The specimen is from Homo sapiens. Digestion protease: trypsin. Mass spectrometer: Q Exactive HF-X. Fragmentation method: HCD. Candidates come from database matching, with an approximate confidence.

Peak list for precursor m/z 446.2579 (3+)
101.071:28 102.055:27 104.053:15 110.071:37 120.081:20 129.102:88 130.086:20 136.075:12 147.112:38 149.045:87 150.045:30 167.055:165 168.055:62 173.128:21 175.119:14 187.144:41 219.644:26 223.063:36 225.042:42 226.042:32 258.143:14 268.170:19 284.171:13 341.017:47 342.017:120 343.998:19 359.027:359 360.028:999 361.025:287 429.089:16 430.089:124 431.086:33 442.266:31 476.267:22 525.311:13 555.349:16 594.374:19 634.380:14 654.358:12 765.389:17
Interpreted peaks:
y1 +K: 147.112
y2 +H: 284.171
y4 +LQ: 525.311
y5 +E: 654.358
b2 +KE: 258.143
b4 +AL: 442.266
b5 +I: 555.349
y1-18: 129.102
y1-17: 130.086
y6-17: 765.389
imm(Q): 101.071
imm(E): 102.055
imm(H): 110.071
Proposed sequence: KEALIQELQHK - 90%
Calculated monoisotopic mass: 1335.7510 Da
Matched intensity: 12%
Bonds covered: 7 of 10
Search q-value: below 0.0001
Precursor neutral mass: 1335.752 Da